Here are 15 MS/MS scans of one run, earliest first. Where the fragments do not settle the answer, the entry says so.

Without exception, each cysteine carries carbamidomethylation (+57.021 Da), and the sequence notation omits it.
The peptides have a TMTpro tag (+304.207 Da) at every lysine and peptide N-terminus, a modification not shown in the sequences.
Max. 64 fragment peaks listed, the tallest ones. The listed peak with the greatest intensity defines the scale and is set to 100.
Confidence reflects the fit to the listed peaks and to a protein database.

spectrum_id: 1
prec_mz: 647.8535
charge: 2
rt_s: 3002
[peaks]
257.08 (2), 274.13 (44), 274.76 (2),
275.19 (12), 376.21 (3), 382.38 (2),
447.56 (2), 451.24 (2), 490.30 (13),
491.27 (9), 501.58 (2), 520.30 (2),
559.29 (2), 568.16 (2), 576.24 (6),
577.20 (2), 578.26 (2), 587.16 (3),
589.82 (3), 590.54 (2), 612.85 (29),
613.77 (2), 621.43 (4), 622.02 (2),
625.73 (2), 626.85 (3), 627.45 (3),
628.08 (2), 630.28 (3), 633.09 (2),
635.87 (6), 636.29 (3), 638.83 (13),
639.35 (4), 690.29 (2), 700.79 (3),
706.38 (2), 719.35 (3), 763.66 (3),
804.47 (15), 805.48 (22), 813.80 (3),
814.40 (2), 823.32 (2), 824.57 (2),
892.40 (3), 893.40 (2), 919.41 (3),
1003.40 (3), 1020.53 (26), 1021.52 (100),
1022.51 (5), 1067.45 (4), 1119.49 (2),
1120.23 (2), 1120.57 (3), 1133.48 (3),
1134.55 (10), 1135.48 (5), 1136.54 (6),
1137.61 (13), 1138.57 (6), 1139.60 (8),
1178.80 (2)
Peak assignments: 274.13 = y2+ +VR, 490.30 = y4+ +TD, 376.21 = b1+ +A, 576.24 = b3+ +AE, 804.47 = b5+ +LD, 1020.53 = b7+ +TD, 1119.49 = b8+ +V, 577.20 = b3+ M+1
Peptide call: AAELDTDVR at M+1, high, 98%
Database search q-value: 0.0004; Observed mass: 1293.692 Da (M+1 peak)

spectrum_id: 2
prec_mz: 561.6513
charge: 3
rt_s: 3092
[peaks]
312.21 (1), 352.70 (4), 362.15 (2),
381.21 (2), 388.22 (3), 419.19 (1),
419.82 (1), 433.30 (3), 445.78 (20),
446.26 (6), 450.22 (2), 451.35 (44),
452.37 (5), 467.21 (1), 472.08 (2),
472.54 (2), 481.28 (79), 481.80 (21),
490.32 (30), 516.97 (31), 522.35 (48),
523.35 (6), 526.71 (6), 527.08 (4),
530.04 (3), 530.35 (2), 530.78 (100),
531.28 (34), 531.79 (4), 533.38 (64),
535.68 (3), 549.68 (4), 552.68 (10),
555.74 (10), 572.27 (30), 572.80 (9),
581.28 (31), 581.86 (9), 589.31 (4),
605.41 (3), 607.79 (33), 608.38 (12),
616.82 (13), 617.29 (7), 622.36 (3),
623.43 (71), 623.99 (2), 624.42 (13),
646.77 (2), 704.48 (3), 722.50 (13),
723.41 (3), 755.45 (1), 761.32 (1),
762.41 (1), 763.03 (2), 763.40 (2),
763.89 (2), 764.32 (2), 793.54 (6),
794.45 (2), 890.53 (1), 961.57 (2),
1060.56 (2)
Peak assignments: 451.35 = y1+ +K, 522.35 = y2+ +A, 623.43 = y3+ +T, 722.50 = y4+ +V, 793.54 = y5+ +A, 490.32 = y7++ +GE, 589.31 = b2+ +FH, 445.78 = b5++ +N[Deamidated]GE, 481.28 = b6++ +A, 1060.56 = b7+ +V, 530.78 = b7++, 581.28 = b8++ +T, 433.30 = y1-H2O+, 605.41 = y3-H2O+, 616.82 = b9++ or y9++, 555.74 = parent-H2O+++, 523.35 = y2+ M+1, 723.41 = y4+ M+1, 794.45 = y5+ M+1
Peptide call: FHN[Deamidated]GEAVTAK, high, 98%
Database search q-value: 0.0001; Observed mass: 1681.932 Da

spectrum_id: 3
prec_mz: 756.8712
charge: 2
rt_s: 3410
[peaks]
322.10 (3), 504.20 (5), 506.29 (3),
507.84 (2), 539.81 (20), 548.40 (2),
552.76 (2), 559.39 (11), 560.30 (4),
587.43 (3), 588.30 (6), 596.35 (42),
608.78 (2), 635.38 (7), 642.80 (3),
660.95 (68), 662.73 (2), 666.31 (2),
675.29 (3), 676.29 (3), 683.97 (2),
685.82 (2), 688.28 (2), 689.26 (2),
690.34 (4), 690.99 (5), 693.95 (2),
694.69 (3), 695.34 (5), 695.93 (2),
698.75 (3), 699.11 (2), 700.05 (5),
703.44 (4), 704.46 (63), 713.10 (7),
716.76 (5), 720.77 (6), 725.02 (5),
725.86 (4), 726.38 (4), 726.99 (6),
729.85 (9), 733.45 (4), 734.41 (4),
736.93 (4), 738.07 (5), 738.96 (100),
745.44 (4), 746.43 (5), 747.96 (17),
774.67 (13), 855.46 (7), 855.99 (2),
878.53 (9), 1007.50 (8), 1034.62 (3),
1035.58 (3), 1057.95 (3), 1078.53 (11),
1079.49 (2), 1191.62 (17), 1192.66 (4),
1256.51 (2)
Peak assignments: 322.10 = y3+ +ESS, 506.29 = y5+ +AL, 734.41 = y7+ +VE, 548.40 = b3+ +GDA, 1007.50 = b8+, 1078.53 = b9+ +A, 1191.62 = b10+ +L, 878.53 = b7+ or y9+, 747.96 = parent-H2O++, 1079.49 = b9+ M+1, 1192.66 = b10+ M+1
Peptide call: GDASGSVEALESS, fairly high, 90%
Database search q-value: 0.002; Observed mass: 1511.728 Da

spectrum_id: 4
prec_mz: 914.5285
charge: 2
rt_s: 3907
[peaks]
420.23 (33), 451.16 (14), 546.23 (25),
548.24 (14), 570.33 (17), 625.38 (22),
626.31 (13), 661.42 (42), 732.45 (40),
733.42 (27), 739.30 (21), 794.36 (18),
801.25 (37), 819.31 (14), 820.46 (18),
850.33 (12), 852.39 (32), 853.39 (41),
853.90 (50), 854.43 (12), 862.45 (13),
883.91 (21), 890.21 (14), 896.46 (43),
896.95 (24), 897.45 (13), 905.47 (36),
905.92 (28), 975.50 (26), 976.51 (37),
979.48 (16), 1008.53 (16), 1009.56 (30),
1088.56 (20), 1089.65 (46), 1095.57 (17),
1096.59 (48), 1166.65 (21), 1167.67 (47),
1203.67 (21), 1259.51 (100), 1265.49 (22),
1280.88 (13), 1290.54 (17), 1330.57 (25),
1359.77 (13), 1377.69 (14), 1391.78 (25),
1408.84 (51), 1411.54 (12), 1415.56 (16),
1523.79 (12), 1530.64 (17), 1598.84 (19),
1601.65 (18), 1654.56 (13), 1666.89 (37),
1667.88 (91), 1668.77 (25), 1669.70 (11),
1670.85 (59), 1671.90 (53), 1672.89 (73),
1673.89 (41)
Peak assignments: 625.38 = y3+ +SSK, 853.39 = y5+ +LN[Deamidated], 1009.56 = y7+ +GV, 1096.59 = y8+ +S, 1167.67 = y9+ +A, 1280.88 = y10+ +L, 1408.84 = y11+ +Q, 420.23 = b1+ +D, 548.24 = b2+ +Q, 661.42 = b3+ +L, 732.45 = b4+ +A, 819.31 = b5+ +S, 975.50 = b7+ +GV, 1088.56 = b8+ +L, 1203.67 = b9+ +N[Deamidated], 1290.54 = b10+ +S, 1377.69 = b11+ +S, 1391.78 = y11-NH3+, 1359.77 = b11-H2O+, 905.47 = parent-H2O++
Peptide call: DQLASGVLN[Deamidated]SSK, low, 45%; DQLASGVLNSSK at M+1, low, 45%
Deamidation and a 13C precursor both add about 1 Da.
Observed mass: 1827.042 Da

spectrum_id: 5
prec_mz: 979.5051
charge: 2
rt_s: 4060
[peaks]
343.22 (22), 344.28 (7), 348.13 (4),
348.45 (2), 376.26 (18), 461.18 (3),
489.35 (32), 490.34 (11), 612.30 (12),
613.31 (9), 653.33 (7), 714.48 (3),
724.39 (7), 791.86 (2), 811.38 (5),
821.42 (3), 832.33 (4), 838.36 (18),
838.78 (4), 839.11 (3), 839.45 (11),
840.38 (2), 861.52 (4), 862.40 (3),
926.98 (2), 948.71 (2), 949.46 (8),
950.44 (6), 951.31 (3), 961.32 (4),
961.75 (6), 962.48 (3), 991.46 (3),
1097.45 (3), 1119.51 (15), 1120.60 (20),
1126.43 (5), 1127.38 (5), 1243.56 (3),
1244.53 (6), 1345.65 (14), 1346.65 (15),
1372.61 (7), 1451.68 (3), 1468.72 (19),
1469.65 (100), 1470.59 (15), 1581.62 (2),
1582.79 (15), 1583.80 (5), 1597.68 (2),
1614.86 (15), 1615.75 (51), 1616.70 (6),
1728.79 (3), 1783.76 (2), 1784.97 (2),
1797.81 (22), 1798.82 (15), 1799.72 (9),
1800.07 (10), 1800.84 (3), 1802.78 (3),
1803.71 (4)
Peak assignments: 343.22 = y3+ +PAR, 612.30 = y6+ +GPD, 838.36 = y8+ +PE, 1243.56 = y11+ +FEE, 1468.72 = y14+ +PGA, 1581.62 = y15+ +L, 376.26 = b1+ +A, 489.35 = b2+ +L, 714.48 = b5+ +PGA, 861.52 = b6+ +F, 1119.51 = b8+ +EE, 1345.65 = b10+ +PE, 1614.86 = b13+ +GPD, 724.39 = y7-NH3+, 821.42 = y8-NH3+, 949.46 = y9-H2O+, 1451.68 = y14-NH3+, 348.13 = a1+, 490.34 = b2+ M+1
Peptide call: ALPGAFEEPEGPDPAR at M+1, fairly high, 90%
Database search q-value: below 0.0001; Observed mass: 1956.996 Da (M+1 peak)

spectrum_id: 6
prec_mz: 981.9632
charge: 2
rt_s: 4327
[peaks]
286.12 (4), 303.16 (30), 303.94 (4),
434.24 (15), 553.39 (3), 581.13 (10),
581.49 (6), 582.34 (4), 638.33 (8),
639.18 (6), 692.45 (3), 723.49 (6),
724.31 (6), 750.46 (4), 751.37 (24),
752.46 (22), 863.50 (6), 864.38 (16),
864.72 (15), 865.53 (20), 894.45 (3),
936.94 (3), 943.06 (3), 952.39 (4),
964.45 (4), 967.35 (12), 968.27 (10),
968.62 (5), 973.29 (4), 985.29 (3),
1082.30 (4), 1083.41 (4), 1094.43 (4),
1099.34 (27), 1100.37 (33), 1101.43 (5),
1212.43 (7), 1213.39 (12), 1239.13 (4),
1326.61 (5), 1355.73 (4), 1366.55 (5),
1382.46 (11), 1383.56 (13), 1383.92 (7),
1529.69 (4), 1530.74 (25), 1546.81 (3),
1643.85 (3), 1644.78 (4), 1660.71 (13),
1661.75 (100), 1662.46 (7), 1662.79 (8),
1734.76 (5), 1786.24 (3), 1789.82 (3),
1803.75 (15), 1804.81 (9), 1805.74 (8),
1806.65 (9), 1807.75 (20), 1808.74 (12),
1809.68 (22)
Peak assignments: 303.16 = y2+ +QR, 985.29 = y7+, 1099.34 = y8+ +N, 1212.43 = y9+ +L, 1529.69 = y12+ +FGL, 434.24 = b1+ +E, 638.33 = b3+ +FG, 751.37 = b4+ +L, 864.38 = b5+ +L, 1660.71 = b11+, 286.12 = y2-NH3+, 967.35 = y7-H2O+, 1082.30 = y8-NH3+, 1643.85 = b11-NH3+, 553.39 = a2+, 723.49 = a4+, 581.13 = y4+ or b2+, 1382.46 = y11+ or b9+, 1083.41 = y8-NH3+ M+1, 1644.78 = b11-NH3+ M+1
Peptide call: EFGLLNN[Deamidated]CEYDQR, medium, 70%; EFGLLN[Deamidated]NCEYDQR, very low, 10%
Same sequence; the site is what is uncertain.
Observed mass: 1961.912 Da

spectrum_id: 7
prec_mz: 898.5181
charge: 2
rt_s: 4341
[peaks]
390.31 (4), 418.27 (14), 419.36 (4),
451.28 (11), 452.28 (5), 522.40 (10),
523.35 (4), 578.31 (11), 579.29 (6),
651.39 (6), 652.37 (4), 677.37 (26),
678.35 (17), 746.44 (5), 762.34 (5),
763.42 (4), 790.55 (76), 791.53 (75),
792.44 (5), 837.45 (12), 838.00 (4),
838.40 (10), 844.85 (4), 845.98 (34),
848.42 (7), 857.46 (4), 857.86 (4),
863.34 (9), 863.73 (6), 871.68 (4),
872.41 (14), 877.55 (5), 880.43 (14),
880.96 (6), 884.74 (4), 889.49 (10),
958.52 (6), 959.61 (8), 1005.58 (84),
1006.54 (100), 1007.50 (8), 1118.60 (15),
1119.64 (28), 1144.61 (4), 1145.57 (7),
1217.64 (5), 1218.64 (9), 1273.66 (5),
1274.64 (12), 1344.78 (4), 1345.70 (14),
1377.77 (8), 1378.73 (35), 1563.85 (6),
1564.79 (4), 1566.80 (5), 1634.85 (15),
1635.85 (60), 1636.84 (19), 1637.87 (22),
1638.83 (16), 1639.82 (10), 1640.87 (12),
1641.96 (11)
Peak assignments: 451.28 = y1+ +K, 522.40 = y2+ +A, 651.39 = y3+ +E, 837.45 = y5+ +GE, 1005.58 = y7+ +PA, 1118.60 = y8+ +L, 1217.64 = y9+ +V, 1377.77 = y10+ +C, 418.27 = b1+ +L, 578.31 = b2+ +C, 677.37 = b3+ +V, 790.55 = b4+ +L, 958.52 = b6+ +PA, 1144.61 = b8+ +GE, 1273.66 = b9+ +E, 1344.78 = b10+ +A, 390.31 = a1+, 523.35 = y2+ M+1, 579.29 = b2+ M+1
Peptide call: LCVLPAGEEAK at M+1, high, 99%
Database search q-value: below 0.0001; Observed mass: 1795.022 Da (M+1 peak)

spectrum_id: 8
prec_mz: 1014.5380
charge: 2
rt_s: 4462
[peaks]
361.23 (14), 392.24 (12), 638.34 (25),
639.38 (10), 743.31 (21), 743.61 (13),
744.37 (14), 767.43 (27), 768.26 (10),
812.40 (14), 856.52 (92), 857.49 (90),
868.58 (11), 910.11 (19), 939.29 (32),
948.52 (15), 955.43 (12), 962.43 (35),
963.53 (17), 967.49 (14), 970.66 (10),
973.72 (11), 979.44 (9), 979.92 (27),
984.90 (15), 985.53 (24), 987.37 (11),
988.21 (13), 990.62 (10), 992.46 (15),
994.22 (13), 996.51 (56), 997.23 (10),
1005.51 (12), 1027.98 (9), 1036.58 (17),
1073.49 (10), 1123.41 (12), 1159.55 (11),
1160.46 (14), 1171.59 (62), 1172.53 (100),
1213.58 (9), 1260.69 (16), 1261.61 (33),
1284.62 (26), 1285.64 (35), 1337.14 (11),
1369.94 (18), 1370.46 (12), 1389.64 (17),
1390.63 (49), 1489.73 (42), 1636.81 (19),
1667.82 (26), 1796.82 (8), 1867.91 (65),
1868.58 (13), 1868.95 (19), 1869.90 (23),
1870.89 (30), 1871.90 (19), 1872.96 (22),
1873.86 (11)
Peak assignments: 361.23 = y3+ +VSR, 743.31 = y7+, 856.52 = y8+ +L, 1159.55 = y11+ +STD, 1260.69 = y12+ +T, 1389.64 = y13+ +E, 392.24 = b1+ +S, 638.34 = b3+ +FV, 767.43 = b4+ +E, 868.58 = b5+ +T, 955.43 = b6+ +S, 1171.59 = b8+ +TD, 1284.62 = b9+ +L, 639.38 = b3+ M+1, 768.26 = b4+ M+1
Peptide call: SFVETSTDLPVADVSR at M+1, high, 99%
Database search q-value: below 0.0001; Observed mass: 2027.061 Da (M+1 peak)

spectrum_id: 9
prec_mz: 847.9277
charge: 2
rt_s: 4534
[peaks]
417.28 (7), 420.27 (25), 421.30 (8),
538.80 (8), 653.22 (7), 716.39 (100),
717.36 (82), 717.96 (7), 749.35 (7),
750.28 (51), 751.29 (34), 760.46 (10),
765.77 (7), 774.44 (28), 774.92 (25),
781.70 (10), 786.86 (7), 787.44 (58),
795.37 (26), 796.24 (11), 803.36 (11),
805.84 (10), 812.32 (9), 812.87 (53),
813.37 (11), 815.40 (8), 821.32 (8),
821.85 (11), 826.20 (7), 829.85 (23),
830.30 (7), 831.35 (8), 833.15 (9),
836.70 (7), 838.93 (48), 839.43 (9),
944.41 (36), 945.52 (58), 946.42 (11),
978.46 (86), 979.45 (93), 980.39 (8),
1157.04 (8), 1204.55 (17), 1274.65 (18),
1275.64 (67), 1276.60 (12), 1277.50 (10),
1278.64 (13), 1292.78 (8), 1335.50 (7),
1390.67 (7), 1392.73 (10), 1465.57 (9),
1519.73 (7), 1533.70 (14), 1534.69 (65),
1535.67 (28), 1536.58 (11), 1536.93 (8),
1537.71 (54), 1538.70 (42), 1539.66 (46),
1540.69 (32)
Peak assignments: 417.28 = y5+, 716.39 = y7+ +WL, 831.35 = y8+ +D, 944.41 = y9+ +L, 1274.65 = y13+, 420.27 = b1+ +D, 750.28 = b5+, 978.46 = b7+ +LD, 1519.73 = b13+, 813.37 = y8-H2O+, 421.30 = b1+ M+1
Peptide call: DAGSDLDWLGGGAR at M+1, medium, 70%
Observed mass: 1693.841 Da (M+1 peak)

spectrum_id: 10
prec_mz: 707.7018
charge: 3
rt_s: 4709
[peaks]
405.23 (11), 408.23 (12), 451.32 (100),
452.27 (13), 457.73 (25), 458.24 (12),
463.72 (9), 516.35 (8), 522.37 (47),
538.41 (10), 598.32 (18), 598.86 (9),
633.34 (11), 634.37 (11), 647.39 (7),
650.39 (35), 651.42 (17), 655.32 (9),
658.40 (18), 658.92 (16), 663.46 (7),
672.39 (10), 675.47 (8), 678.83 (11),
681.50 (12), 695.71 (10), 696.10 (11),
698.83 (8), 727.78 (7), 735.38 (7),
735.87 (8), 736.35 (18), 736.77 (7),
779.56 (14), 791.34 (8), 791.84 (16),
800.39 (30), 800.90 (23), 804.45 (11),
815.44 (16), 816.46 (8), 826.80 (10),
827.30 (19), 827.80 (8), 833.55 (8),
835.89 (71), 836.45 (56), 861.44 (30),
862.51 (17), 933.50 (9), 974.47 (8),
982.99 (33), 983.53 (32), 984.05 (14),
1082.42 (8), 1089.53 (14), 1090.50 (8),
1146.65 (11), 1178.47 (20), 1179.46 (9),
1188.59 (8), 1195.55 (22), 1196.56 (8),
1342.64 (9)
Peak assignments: 451.32 = y3+ +M[Oxidation]ER, 522.37 = y4+ +A, 650.39 = y5+ +Q, 1195.55 = y9+, 598.32 = y9++, 672.39 = b9++, 736.35 = b10++ +Q, 800.39 = b11++ +Q, 835.89 = b12++ +A, 974.47 = b14++ +M[Oxidation]E, 633.34 = y5-NH3+, 663.46 = b9-H2O++, 727.78 = b10-H2O++, 452.27 = y3+ M+1, 651.42 = y5+ M+1, 1196.56 = y9+ M+1
Peptide call: SSYRAGR[Deamidated]LFQQAM[Oxidation]ER, medium, 65%; SSYRAGRLFQ[Deamidated]QAM[Oxidation]ER, very low, 10%; SSYRAGRLFQQ[Deamidated]AM[Oxidation]ER, very low, 10%
Same sequence; the site is what is uncertain.
Observed mass: 2120.084 Da

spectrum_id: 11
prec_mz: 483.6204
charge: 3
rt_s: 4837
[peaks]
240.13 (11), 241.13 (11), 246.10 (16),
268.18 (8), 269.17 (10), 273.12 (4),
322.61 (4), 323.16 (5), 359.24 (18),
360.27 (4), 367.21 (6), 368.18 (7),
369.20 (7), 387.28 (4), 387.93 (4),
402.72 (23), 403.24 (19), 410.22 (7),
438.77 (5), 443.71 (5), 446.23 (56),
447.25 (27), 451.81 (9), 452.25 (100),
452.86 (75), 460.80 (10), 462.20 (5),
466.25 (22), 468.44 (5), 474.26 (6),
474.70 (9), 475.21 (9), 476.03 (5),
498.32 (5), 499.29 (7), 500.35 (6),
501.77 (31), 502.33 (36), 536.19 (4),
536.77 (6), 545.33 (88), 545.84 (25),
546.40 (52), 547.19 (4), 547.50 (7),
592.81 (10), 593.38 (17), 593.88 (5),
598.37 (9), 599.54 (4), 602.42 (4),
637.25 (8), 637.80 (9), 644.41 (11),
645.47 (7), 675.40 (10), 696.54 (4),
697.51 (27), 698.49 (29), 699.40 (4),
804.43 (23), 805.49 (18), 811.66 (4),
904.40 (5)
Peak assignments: 246.10 = y2+ +AR, 359.24 = y3+ +I, 446.23 = y4+ +S, 273.12 = y5++ +V, 644.41 = y6+ +V, 322.61 = y6++, 387.28 = y7++ +E, 451.81 = y8++ +E, 475.21 = b2+ +GL, 675.40 = b4+ +AE, 804.43 = b5+ +E, 402.72 = b5++, 501.77 = b7++ +VV, 637.25 = b10++ +SIA, 592.81 = b9-H2O++, 545.33 = y5+ or b8++, 360.27 = y3+ M+1
Peptide call: GLAEEVVSIAR at M+1, high, 99%
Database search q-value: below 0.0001; Observed mass: 1447.839 Da (M+1 peak)

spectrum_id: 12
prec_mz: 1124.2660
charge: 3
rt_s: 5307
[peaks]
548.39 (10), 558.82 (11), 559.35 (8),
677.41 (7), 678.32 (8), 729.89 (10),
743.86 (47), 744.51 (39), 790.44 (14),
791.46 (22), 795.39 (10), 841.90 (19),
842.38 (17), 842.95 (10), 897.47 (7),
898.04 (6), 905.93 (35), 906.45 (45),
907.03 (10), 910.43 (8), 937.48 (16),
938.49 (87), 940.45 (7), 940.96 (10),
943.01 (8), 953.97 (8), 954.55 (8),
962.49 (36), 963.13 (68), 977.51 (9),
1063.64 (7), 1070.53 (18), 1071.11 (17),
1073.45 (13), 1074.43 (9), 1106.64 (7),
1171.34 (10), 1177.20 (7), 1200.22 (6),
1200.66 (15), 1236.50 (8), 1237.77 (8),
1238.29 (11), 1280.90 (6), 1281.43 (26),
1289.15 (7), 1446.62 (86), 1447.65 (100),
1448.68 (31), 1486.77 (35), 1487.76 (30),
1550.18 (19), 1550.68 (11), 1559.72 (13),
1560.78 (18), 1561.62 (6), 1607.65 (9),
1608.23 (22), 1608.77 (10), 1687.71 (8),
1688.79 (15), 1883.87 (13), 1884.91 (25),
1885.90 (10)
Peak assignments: 795.39 = y6+, 910.43 = y7+ +D, 1073.45 = y8+ +Y, 1236.50 = y9+ +Y, 1446.62 = y11+ +PL, 1559.72 = y12+ +L, 1687.71 = y13+ +Q, 1883.87 = y15+ +PV, 558.82 = b4++, 1486.77 = b8+, 743.86 = b8++, 841.90 = b10++ +PV, 906.45 = b11++ +Q, 962.49 = b12++ +L, 1550.18 = b21++, 1074.43 = y8+ M+1, 1487.76 = b8+ M+1
Peptide call: KTYDANGQPVQLPLYYDNYFVPR at M+1, medium, 80%; KTYDAN[Deamidated]GQPVQLPLYYDNYFVPR, very low, 5%
Deamidation and a 13C precursor both add about 1 Da.
Observed mass: 3369.776 Da (M+1 peak)

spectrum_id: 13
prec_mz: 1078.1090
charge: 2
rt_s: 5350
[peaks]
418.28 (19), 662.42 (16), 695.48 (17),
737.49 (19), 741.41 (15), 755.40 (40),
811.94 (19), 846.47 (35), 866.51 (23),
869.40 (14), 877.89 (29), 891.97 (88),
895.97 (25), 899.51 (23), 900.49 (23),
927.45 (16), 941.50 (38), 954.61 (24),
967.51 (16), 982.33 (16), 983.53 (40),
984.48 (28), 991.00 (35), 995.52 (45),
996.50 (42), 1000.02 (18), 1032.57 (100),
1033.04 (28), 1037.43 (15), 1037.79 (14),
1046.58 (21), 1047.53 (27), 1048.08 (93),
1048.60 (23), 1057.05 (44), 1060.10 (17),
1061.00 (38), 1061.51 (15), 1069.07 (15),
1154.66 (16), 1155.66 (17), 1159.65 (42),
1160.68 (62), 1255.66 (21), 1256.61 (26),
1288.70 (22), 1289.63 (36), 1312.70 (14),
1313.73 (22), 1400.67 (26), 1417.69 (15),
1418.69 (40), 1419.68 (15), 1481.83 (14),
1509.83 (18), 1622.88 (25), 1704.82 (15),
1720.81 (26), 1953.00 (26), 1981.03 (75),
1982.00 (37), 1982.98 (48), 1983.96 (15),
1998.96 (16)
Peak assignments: 899.51 = y8+, 1046.58 = y9+ +F, 1159.65 = y10+ +I, 1288.70 = y11+ +E, 1417.69 = y12+ +E, 418.28 = b1+ +I, 737.49 = b3+ +YR, 866.51 = b4+ +E, 995.52 = b5+ +E, 1255.66 = b7+ +IF, 1312.70 = b8+ +G, 1400.67 = y12-NH3+, 967.51 = a5+
Peptide call: IYREEIFGPVLCVVR at M+1, high, 99%
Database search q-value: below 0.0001; Observed mass: 2154.203 Da (M+1 peak)

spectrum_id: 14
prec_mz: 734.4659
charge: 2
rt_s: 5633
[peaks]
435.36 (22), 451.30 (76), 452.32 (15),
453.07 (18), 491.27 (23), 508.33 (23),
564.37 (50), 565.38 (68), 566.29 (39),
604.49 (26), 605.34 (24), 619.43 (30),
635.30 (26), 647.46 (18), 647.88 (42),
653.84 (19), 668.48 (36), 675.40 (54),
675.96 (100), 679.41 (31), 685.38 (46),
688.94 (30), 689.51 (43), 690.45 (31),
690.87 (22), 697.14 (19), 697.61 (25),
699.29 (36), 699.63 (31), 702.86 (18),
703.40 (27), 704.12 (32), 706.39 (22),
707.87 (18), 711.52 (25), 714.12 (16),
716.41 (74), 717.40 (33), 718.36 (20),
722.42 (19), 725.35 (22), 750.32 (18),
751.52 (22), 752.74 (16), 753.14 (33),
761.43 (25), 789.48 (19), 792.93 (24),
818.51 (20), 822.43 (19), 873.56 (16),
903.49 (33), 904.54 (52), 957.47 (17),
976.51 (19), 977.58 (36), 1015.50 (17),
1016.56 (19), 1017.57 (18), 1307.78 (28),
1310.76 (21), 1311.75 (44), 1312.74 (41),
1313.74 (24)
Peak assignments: 451.30 = y1+ +K, 564.37 = y2+ +I, 679.41 = y3+ +D, 750.32 = y4+ +A, 976.51 = y6+ +LL, 491.27 = b1+ +W, 604.49 = b2+ +L, 903.49 = b5+ +LAD, 1016.56 = b6+ +I, 689.51 = a3+, 452.32 = y1+ M+1
Peptide call: WLLADIK at M+1, fairly high, 90%
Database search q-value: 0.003; Observed mass: 1466.917 Da (M+1 peak)

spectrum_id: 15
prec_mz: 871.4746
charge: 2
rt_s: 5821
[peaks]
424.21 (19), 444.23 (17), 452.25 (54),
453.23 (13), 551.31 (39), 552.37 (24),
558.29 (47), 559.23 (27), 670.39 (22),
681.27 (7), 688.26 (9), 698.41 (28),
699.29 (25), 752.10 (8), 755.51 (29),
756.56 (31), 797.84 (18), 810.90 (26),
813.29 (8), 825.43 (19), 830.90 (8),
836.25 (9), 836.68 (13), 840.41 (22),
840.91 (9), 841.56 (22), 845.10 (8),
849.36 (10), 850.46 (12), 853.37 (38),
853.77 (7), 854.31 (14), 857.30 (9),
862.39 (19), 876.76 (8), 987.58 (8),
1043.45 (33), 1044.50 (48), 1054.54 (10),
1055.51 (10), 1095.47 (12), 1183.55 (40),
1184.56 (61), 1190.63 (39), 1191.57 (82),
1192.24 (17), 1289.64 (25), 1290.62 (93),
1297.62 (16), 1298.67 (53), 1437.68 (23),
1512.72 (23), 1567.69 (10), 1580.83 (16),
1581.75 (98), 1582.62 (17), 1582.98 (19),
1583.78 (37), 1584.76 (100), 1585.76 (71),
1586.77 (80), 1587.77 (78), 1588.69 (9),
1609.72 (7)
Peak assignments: 444.23 = y4+, 558.29 = y5+ +N, 1043.45 = y9+, 1190.63 = y10+ +F, 1289.64 = y11+ +V, 452.25 = b1+ +F, 551.31 = b2+ +V, 698.41 = b3+ +F, 755.51 = b4+ +G, 1054.54 = b6+ +IW, 1183.55 = b7+ +E, 1297.62 = b8+ +N, 850.46 = b5-H2O+, 424.21 = a1+, 670.39 = a3+, 840.41 = a5+, 453.23 = b1+ M+1
Peptide call: FVFGIWENPATR at M+1, medium, 80%; FVFGIWEN[Deamidated]PATR, very low, 15%
Deamidation and a 13C precursor both add about 1 Da.
Observed mass: 1740.935 Da (M+1 peak)

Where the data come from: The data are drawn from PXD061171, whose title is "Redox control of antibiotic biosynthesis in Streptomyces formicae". Taxon: Streptomyces formicae. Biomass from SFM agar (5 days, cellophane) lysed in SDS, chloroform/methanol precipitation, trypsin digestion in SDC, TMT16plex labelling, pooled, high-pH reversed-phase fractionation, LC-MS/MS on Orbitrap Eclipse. Sample details: material: whole-cell biomass; medium: SFM agar; time: 5 days growth. For digestion, trypsin was used. The peptide ions were fragmented by CID; the mass spectrometer was Orbitrap Eclipse. Fragment tolerance: 0.5 m/z.